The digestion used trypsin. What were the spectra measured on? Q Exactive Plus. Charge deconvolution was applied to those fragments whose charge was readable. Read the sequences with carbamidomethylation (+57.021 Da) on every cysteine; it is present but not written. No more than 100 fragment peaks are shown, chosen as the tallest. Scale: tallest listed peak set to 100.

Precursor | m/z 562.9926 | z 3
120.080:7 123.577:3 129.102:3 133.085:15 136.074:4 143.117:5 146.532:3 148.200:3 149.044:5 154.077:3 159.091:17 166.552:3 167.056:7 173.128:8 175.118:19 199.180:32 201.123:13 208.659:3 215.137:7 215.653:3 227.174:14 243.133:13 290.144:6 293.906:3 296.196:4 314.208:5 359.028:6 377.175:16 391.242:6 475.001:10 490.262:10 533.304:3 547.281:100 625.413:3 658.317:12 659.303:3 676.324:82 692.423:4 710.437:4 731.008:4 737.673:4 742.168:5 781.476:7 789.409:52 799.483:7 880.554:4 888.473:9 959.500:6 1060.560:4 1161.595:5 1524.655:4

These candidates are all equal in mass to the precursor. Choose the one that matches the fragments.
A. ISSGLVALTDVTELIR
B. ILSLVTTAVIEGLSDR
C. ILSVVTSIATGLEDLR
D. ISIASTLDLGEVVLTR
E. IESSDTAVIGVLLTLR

ILSLVTTAVIEGLSDR, choice B. Ion types: b and y; matched: 2 for A, 14 for B, 3 for C, 3 for D and 2 for E.

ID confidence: very high
Fragment annotation: y5+ 547.28, y6+ 676.32, y7+ 789.41, a2+ 199.18, y1+ 175.12, y3+ 377.18, b2+ 227.17, int LS 201.12, int IE 243.13, y6-H2O+ 658.32, y4+ 490.26, y8+ 888.47, int LS-CO 173.13, int IE-CO 215.14, b8-H2O+ 781.48, b8+ 799.48, y9+ 959.50, y2+ 290.14, y11+ 1161.60, b3+ 314.21, b3-H2O+ 296.20, b9-H2O+ 880.55, y10+ 1060.56, b7-H2O+ 710.44, y6-NH3+ 659.30